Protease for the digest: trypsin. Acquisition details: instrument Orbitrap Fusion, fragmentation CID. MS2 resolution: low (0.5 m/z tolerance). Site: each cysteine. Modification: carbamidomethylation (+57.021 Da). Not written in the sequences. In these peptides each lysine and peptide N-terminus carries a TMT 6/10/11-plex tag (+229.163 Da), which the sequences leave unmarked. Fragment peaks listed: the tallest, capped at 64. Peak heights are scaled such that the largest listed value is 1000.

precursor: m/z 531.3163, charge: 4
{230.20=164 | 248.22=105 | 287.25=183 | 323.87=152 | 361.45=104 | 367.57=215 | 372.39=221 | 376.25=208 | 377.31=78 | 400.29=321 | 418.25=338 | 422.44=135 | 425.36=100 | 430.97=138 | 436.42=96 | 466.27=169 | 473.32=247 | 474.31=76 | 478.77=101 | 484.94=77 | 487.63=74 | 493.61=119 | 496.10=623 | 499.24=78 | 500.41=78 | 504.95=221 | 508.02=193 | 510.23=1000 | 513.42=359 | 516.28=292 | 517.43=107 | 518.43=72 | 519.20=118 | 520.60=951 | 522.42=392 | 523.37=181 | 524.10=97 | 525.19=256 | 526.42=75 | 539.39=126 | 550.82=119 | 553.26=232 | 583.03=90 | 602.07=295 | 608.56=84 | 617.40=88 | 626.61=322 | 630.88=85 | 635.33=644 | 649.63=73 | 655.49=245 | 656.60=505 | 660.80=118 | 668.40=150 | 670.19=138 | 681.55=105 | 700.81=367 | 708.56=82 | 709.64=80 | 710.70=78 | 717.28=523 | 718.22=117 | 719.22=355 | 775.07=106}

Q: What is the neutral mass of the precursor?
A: Computed: 2121.236 Da. Method: (m/z − 1.00728) × 4.

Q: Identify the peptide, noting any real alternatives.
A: SRTPSLPTPPTREPK 90%

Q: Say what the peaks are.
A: y9³⁺ at 418.25, y9²⁺ at 626.61, y2 or b2 at 473.32, y1 at 376.25, y13³⁺ or b13³⁺ at 550.82, y12²⁺ at 775.07, b6²⁺ at 436.42